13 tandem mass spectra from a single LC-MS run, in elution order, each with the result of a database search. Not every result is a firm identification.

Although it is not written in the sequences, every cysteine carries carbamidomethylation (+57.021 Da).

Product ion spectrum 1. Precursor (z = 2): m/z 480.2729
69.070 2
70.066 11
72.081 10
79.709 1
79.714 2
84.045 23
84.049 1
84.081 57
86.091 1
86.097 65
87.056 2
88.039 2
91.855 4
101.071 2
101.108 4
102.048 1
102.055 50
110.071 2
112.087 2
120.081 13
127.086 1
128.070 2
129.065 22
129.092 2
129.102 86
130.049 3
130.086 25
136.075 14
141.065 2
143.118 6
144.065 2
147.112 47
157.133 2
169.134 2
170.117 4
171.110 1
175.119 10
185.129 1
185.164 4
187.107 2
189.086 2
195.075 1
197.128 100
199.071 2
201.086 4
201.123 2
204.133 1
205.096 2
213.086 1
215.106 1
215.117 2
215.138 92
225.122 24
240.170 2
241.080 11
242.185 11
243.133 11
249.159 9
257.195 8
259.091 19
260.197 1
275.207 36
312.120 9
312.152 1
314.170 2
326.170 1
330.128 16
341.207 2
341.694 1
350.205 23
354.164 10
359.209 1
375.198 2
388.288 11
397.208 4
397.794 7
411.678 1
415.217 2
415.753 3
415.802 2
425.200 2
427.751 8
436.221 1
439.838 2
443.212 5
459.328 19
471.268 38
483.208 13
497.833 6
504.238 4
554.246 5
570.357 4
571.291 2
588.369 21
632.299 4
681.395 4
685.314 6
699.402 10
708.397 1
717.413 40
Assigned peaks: 147.112 (y1), 275.207 (y2), 388.288 (y3), 459.328 (y4), 588.369 (y5), 717.413 (y6), 359.209 (y6 2+), 415.753 (y7 2+), 243.133 (b2), 129.102 (y1-H2O), 130.086 (y1-NH3), 257.195 (y2-H2O), 570.357 (y5-H2O), 699.402 (y6-H2O), 350.205 (y6-H2O 2+), 225.122 (b2-H2O), 354.164 (b3-H2O), 483.208 (b4-H2O), 554.246 (b5-H2O), 102.055 (a1), 215.138 (a2), 471.268 (precursor-H2O 2+), 157.133 (internal AI-CO), 185.129 (internal AI), 201.086 (internal EA), 241.080 (internal EE-H2O), 242.185 (internal IK), 259.091 (internal EE), 312.120 (internal EEA-H2O), 314.170 (internal EAI), 330.128 (internal EEA), 443.212 (internal IEEA), 84.045 (E-H2O immonium), 84.081 (K-NH3 immonium), 86.097 (L/I immonium), 101.108 (K immonium)
Hits:
1. EIEEAIKK	confident

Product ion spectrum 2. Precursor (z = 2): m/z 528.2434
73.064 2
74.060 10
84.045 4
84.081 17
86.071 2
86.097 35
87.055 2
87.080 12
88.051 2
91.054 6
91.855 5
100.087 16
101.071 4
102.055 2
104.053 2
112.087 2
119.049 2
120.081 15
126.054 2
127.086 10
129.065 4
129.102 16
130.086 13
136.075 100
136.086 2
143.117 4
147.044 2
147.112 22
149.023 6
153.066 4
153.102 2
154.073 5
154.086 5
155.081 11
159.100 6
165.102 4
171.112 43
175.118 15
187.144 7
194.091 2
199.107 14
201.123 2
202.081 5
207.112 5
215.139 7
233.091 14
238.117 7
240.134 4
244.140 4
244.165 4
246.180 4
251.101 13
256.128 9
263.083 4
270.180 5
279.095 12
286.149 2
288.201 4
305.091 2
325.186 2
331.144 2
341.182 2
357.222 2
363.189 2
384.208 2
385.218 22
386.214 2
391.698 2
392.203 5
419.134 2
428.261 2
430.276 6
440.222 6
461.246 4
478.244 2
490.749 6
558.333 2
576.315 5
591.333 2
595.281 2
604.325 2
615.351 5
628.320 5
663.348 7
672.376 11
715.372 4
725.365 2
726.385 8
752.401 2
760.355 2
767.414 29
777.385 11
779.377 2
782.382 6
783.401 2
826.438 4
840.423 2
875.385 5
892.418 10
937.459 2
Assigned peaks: 147.112 (y1), 246.180 (y2), 576.315 (y5), 663.348 (y6), 777.385 (y7), 892.418 (y8), 279.095 (b2), 129.102 (y1-H2O), 130.086 (y1-NH3), 760.355 (y7-NH3), 875.385 (y8-NH3), 251.101 (a2), 305.091 (internal SGC), 331.144 (internal GCL), 419.134 (internal NSGC), 84.081 (K-NH3 immonium), 86.097 (L/I immonium), 87.055 (N immonium), 136.075 (Y immonium)
Hits:
1. YDNSGCLVK	confident

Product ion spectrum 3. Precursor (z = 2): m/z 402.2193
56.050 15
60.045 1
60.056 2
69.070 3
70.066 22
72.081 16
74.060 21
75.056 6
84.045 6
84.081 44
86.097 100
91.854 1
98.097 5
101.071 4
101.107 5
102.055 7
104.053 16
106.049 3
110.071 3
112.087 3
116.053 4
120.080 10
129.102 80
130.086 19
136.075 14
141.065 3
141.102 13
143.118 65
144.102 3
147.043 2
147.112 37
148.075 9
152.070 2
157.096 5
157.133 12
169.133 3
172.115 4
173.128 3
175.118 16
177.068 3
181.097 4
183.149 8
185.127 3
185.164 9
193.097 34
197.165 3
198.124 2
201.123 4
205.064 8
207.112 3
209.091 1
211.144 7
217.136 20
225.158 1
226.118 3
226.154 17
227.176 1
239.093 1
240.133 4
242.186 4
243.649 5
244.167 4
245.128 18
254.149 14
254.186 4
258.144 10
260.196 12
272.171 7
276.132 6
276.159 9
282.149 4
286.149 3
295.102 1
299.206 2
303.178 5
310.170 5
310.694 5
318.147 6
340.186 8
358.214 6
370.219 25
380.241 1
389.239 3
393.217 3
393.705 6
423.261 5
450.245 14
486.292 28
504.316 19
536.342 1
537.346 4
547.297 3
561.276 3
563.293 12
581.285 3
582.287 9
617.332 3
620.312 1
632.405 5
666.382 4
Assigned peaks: 147.112 (y1), 389.239 (y3), 486.292 (y4), 243.649 (y4 2+), 205.064 (b2), 318.147 (b3), 129.102 (y1-H2O), 130.086 (y1-NH3), 258.144 (y2-H2O), 141.065 (b2-CH4SO), 254.149 (b3-CH4SO), 177.068 (a2), 370.219 (precursor-CH4SO 2+), 393.217 (precursor-H2O 2+), 393.705 (precursor-NH3 2+), 340.186 (internal PIE), 70.066 (P immonium), 84.045 (E-H2O immonium), 84.081 (K-NH3 immonium), 86.097 (L/I immonium), 101.107 (K immonium), 102.055 (E immonium), 104.053 (M immonium)
Hits:
1. M[Oxidation]GLPIEK	confident

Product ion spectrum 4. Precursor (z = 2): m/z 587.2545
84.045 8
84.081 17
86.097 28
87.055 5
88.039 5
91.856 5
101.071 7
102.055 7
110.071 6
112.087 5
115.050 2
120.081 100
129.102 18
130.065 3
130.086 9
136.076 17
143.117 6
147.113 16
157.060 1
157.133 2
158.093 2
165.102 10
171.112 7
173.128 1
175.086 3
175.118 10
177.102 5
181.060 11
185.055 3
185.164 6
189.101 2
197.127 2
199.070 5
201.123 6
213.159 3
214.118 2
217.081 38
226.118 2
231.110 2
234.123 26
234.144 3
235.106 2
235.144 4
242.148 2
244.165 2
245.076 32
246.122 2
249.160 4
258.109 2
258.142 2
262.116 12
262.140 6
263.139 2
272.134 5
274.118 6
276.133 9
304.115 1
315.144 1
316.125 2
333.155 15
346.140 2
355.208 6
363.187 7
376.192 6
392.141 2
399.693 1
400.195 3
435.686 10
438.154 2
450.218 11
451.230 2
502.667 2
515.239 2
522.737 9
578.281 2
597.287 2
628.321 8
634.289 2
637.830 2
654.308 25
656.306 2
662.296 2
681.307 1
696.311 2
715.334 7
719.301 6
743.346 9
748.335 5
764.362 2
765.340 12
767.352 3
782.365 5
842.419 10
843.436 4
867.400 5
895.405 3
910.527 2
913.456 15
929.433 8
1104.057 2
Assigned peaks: 147.113 (y1), 262.140 (y2), 363.187 (y3), 450.218 (y4), 597.287 (y5), 654.308 (y6), 782.365 (y7), 929.433 (y8), 245.076 (b2), 392.141 (b3), 129.102 (y1-H2O), 130.086 (y1-NH3), 764.362 (y7-H2O), 765.340 (y7-NH3), 88.039 (a1), 217.081 (a2), 304.115 (internal STD), 333.155 (internal FQG), 84.045 (E-H2O immonium), 84.081 (K-NH3 immonium), 101.071 (Q immonium), 102.055 (E immonium), 120.081 (F immonium)
Hits:
1. DEFQGFSTDK	confident

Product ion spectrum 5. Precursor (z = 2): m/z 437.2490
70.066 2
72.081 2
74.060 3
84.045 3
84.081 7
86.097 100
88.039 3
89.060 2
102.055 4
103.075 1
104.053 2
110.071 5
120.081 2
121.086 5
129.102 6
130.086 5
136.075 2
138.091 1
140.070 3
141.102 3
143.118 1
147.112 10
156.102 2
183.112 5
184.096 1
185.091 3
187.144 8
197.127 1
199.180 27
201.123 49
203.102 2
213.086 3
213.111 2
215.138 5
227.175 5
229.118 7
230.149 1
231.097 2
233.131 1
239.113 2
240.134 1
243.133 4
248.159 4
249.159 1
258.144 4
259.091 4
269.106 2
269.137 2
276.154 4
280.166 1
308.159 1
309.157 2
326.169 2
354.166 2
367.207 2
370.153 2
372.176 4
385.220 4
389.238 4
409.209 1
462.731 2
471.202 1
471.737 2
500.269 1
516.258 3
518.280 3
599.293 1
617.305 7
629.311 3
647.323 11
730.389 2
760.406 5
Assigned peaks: 147.112 (y1), 276.154 (y2), 389.238 (y3), 518.280 (y4), 647.323 (y5), 760.406 (y6), 227.175 (b2), 129.102 (y1-H2O), 130.086 (y1-NH3), 258.144 (y2-H2O), 500.269 (y4-H2O), 629.311 (y5-H2O), 199.180 (a2), 215.138 (internal LE-CO), 231.097 (internal EE-CO), 243.133 (internal LE), 259.091 (internal EE), 354.166 (internal LEE-H2O), 372.176 (internal LEE), 84.045 (E-H2O immonium), 84.081 (K-NH3 immonium), 86.097 (L/I immonium), 102.055 (E immonium)
Hits:
1. LLEELEK	possible
2. ILEELEK	possible
The I/L forms fit the peaks equally well.

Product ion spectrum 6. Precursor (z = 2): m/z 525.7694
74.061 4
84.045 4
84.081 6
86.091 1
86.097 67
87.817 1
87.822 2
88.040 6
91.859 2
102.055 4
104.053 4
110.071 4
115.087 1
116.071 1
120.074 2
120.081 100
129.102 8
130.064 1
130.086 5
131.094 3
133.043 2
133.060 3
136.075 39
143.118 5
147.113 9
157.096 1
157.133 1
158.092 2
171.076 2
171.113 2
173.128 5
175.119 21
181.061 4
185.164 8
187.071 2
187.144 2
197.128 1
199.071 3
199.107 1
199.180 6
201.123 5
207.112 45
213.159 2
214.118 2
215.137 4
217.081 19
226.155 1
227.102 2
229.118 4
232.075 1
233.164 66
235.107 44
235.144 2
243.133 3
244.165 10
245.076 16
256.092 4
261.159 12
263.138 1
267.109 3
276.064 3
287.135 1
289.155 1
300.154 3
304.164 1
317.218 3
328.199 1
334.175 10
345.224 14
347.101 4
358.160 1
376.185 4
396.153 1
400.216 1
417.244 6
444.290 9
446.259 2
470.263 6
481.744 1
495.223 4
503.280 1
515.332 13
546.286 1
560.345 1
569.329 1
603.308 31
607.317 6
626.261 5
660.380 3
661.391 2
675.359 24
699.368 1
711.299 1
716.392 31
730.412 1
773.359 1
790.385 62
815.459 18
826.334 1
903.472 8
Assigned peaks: 175.119 (y1), 345.224 (y3), 444.290 (y4), 515.332 (y5), 675.359 (y6), 790.385 (y7), 903.472 (y8), 261.159 (b2), 376.185 (b3), 158.092 (y1-NH3), 328.199 (y3-NH3), 773.359 (y7-NH3), 233.164 (a2), 129.102 (internal VG-CO), 143.118 (internal AV-CO), 157.096 (internal VG), 171.113 (internal AV), 201.123 (internal LD-CO), 229.118 (internal LD), 232.075 (internal CA), 276.064 (internal DC), 347.101 (internal DCA), 86.097 (L/I immonium), 88.040 (D immonium), 120.081 (F immonium), 133.043 (C(cam) immonium)
Hits:
1. FLDCAVGLR	probable

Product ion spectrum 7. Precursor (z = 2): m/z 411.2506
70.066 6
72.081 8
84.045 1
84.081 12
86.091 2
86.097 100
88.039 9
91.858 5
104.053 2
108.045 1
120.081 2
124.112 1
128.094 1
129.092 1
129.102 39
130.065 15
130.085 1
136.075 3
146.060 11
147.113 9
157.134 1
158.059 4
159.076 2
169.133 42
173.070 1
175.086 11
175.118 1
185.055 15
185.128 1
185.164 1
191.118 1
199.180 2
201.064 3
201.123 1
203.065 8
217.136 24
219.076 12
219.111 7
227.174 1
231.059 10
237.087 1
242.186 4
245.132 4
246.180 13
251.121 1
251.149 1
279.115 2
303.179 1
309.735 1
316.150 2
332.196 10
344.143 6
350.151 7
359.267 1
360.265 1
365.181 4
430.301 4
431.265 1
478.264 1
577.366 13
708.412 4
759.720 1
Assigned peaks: 147.113 (y1), 246.180 (y2), 359.267 (y3), 430.301 (y4), 577.366 (y5), 708.412 (y6), 245.132 (b2), 129.102 (y1-H2O), 130.085 (y1-NH3), 217.136 (a2), 332.196 (internal FAI), 350.151 (internal MFA), 431.265 (internal FAIV), 72.081 (V immonium), 84.081 (K-NH3 immonium), 86.097 (L/I immonium), 104.053 (M immonium), 120.081 (F immonium)
Hits:
1. LMFAIVK	confident

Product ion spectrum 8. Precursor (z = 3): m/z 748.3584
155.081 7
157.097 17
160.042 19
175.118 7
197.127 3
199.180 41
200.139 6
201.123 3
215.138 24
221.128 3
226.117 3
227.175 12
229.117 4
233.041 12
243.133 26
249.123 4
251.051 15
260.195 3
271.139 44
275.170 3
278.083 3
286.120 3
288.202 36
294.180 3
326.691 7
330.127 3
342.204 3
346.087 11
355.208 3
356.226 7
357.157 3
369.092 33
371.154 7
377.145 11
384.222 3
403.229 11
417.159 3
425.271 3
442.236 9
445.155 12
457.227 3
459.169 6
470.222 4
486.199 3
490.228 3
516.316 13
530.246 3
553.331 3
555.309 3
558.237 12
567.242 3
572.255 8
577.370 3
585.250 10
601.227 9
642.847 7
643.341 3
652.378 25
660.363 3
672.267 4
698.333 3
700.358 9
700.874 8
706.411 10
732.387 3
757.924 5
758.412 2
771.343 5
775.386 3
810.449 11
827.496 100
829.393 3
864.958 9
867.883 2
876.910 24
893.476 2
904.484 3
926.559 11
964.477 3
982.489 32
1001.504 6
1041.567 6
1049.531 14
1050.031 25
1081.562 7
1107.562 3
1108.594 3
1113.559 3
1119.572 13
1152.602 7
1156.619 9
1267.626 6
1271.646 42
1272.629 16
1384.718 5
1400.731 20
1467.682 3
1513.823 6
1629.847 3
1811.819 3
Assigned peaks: 355.208 (y3), 442.236 (y4), 652.378 (y6), 326.691 (y6 2+), 810.449 (y8), 982.489 (y10), 1081.562 (y11), 1152.602 (y12), 1267.626 (y13), 1467.682 (y15), 876.910 (y18 2+), 243.133 (b2), 200.139 (y2-H2O), 201.123 (y2-NH3), 964.477 (y10-H2O), 829.393 (b8-H2O), 215.138 (a2)
Hits:
1. LEFTPGMAEDAVGDSAPLSHAK	confident

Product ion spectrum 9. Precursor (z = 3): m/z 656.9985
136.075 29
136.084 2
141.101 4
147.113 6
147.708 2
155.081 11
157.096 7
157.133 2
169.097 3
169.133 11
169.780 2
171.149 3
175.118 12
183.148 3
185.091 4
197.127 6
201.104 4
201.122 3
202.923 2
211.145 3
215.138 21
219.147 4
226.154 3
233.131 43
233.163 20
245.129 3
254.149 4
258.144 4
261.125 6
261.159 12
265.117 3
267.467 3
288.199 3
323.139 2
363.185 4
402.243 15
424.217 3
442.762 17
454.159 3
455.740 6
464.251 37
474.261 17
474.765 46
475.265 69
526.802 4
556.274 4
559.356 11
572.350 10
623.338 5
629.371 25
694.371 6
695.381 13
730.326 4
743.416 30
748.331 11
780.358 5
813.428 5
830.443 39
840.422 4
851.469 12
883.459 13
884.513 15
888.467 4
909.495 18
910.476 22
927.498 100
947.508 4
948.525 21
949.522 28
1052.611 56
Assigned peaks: 175.118 (y1), 402.243 (y3), 572.350 (y5), 629.371 (y6), 743.416 (y7), 830.443 (y8), 927.498 (y9), 464.251 (y9 2+), 261.159 (b2), 909.495 (y9-H2O), 910.476 (y9-NH3), 455.740 (y9-NH3 2+), 694.371 (y13-H2O 2+), 748.331 (b7-H2O), 233.163 (a2), 157.096 (internal PS-CO), 183.148 (internal LP-CO), 185.091 (internal PS), 211.145 (internal LP), 245.129 (internal LM), 265.117 (internal TY), 136.075 (Y immonium)
Hits:
1. FLMDGTTYLPSNGGIVQR	probable

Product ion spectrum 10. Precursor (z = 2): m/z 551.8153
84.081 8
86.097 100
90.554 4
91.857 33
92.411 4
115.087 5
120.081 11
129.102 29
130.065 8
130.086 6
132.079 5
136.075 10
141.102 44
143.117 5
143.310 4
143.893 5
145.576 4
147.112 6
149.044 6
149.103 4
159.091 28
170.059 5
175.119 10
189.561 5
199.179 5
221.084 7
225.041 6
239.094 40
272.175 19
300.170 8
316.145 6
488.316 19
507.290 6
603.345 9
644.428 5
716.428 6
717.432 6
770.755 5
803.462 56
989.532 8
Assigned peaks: 175.119 (y1), 488.316 (y4), 603.345 (y5), 716.428 (y6), 803.462 (y7), 989.532 (y8), 300.170 (b2), 272.175 (a2), 86.097 (L/I immonium), 159.091 (W immonium)
Hits:
1. IWSIDSILR	confident

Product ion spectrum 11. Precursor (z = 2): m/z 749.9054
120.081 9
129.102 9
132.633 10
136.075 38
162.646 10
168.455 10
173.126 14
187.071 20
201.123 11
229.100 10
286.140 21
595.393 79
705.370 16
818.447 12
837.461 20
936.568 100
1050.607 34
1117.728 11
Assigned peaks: 595.393 (y5), 936.568 (y8), 1050.607 (y9), 187.071 (b2), 286.140 (b3), 229.100 (internal PM), 136.075 (Y immonium)
Hits:
1. DAVYNPMIPLLPR	probable

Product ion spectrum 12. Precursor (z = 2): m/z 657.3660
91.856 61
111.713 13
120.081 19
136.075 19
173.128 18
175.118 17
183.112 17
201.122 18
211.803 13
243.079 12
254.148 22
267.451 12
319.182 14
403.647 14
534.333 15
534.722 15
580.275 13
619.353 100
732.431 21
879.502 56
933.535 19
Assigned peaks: 175.118 (y1), 619.353 (y5), 732.431 (y6), 879.502 (y7), 201.122 (b2), 183.112 (b2-H2O), 254.148 (b3-H2O), 173.128 (a2), 120.081 (F immonium), 136.075 (Y immonium)
Hits:
1. LSAYFLPFLSR	confident

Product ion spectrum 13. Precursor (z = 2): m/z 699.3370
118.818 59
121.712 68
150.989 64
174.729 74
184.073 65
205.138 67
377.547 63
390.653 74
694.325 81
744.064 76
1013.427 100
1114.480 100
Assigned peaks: 694.325 (y5), 1013.427 (y8), 1114.480 (y9)
Hits:
1. GLITGMMGEWFR	probable

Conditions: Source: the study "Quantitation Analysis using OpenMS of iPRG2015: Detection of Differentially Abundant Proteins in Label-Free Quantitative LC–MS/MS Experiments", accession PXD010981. Sample from Saccharomyces cerevisiae. Experimental condition: strain: S288c (ATCC 204508); material: tryptic digest of whole cells with spiked-in protein digests; spike-in mixture: sample 1. The digest was prepared with trypsin. MS/MS on Q Exactive, fragmentation by HCD.